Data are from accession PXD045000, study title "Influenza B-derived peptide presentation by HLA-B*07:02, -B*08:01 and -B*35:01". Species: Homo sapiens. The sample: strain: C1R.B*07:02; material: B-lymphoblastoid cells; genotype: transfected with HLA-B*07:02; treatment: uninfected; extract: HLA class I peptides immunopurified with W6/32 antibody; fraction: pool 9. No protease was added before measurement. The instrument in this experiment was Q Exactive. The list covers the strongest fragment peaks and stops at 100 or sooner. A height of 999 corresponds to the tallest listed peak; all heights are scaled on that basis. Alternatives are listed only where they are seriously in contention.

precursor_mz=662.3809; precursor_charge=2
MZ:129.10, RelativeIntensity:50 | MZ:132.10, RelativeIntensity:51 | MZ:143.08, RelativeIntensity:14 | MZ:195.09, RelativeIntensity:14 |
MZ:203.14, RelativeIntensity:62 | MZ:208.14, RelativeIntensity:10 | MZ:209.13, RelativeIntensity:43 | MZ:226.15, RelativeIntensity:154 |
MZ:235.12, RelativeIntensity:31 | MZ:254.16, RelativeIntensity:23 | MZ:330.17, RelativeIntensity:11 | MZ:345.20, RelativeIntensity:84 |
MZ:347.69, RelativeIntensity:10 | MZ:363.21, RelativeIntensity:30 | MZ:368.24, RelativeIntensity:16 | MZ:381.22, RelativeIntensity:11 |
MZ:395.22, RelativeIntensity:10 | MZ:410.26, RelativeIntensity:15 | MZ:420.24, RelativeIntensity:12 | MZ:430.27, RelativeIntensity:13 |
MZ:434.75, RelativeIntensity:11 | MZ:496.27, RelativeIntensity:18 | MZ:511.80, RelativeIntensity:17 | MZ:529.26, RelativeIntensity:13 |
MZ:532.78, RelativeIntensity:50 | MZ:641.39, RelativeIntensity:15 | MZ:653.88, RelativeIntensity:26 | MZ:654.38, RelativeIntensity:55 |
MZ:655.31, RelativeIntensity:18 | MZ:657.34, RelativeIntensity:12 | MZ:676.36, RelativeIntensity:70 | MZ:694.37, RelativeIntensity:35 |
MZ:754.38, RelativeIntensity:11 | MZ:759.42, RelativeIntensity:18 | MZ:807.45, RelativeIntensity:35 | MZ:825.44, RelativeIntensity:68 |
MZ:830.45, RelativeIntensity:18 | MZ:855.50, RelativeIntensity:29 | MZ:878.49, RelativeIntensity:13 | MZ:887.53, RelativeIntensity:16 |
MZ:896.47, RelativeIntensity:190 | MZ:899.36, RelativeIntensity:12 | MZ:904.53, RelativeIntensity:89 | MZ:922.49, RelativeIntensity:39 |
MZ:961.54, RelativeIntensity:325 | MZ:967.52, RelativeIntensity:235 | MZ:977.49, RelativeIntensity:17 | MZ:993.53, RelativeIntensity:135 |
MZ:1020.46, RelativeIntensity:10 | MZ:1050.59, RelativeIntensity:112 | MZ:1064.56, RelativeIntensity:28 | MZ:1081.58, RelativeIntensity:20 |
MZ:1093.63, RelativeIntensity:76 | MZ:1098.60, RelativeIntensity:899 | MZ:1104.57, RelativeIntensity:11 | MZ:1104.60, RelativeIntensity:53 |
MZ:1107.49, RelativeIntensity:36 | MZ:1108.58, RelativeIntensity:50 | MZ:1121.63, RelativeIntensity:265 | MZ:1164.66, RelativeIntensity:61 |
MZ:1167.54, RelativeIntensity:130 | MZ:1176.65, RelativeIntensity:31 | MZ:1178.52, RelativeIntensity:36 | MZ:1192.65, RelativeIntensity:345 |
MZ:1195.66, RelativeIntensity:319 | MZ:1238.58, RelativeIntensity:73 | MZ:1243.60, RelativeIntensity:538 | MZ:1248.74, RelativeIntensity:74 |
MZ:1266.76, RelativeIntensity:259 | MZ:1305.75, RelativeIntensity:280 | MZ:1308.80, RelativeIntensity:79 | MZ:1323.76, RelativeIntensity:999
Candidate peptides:
1. KPHGPRTLYAAL (confidence 0.99)
Modifications: none; Formula: C61H98N18O15; Theoretical neutral mass: 1322.7459 Da; Error: +1.0 ppm; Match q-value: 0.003; Protein: GPI-anchor transamidase component GPAA1 (GPAA1, O43292)
Ion assignments:
y1	132.10
int AA	143.08
int HG	195.09
y2	203.14
b2-H2O	208.14
b2-NH3	209.13
b2	226.15
int PH	235.12
int PR	254.16
b3-H2O	345.20
b3	363.21
b4	420.24
b8	887.53
y8	904.53
y9	961.54
b9	1050.59
y10-NH3	1081.58
a10	1093.63
y10	1098.60
b10-NH3	1104.60
b10	1121.63
a11	1164.66
b11	1192.65
y11	1195.66
precursor	1323.76